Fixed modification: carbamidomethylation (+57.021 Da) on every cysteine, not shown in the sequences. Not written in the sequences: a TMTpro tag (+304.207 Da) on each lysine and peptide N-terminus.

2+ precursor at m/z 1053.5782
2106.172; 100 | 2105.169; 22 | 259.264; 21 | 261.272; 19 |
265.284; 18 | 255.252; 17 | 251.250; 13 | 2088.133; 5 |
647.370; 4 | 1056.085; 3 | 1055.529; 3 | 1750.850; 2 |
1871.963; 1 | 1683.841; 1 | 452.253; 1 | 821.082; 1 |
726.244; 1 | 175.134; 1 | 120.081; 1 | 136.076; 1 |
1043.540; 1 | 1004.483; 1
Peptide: NLDPFLLFDEFK (60%) / none of these (40%)
Neutral mass: 2105.142 Da
Annotated peaks:
2106.172; 100 precursor | 2105.169; 22 n/a | 259.264; 21 n/a | 261.272; 19 n/a |
265.284; 18 n/a | 255.252; 17 n/a | 251.250; 13 n/a | 2088.133; 5 n/a |
647.370; 4 b3 | 1056.085; 3 n/a | 1055.529; 3 n/a | 1750.850; 2 n/a |
1871.963; 1 n/a | 1683.841; 1 n/a | 452.253; 1 n/a | 821.082; 1 n/a |
726.244; 1 n/a | 175.134; 1 n/a | 120.081; 1 F immonium | 136.076; 1 n/a |
1043.540; 1 n/a | 1004.483; 1 n/a

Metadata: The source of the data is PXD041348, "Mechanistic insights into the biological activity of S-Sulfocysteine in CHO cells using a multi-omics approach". The biological source of the sample is Cricetulus griseus. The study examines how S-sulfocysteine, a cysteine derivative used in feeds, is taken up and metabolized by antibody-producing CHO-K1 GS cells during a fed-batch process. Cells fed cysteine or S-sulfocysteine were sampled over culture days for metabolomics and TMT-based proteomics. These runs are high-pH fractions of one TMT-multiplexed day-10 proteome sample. The sample: run type: fraction series; strain: CHO-K1 GS; material: cells; extract: tryptic peptides, high pH reversed-phase fraction; fraction: fraction 3. enzyme=trypsin. The mass spectrometer used for acquisition was timsTOF Pro.